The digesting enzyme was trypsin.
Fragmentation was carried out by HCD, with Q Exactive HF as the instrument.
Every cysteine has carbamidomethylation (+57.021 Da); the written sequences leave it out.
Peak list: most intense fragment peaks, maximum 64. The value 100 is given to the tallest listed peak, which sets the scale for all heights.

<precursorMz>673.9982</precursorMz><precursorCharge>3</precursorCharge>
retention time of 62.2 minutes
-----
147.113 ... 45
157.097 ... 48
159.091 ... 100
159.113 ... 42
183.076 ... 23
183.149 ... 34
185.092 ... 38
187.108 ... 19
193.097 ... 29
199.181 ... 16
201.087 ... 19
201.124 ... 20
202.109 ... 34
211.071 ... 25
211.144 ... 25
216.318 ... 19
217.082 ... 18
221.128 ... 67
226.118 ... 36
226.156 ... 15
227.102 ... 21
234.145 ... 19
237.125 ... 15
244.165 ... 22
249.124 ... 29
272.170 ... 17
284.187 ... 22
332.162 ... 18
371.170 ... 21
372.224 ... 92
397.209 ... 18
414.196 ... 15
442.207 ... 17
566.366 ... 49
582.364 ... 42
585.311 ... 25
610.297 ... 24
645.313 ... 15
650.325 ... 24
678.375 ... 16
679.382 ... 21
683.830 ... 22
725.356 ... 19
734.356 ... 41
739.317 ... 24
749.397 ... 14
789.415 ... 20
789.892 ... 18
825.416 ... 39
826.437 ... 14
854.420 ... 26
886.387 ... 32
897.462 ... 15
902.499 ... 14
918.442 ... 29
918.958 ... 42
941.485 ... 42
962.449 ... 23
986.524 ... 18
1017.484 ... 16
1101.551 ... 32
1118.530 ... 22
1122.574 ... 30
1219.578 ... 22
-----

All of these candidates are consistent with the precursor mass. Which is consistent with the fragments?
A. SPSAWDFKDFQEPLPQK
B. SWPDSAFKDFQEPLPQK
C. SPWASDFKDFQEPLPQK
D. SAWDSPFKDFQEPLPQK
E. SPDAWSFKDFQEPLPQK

It's C: SPWASDFKDFQEPLPQK. b and y ion matches: 7 for A, 7 for B, 11 for C, 5 for D and 8 for E.

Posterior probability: 99%
Assignments: 147.113 (y1), 157.097 (a2), 159.091 (W immonium), 185.092 (b2), 371.170 (b3), 372.224 (y3), 442.207 (b4), 582.364 (y5), 789.892 (y13++), 825.416 (y14++), 918.442 (y15++), 986.524 (y8), 1101.551 (y9)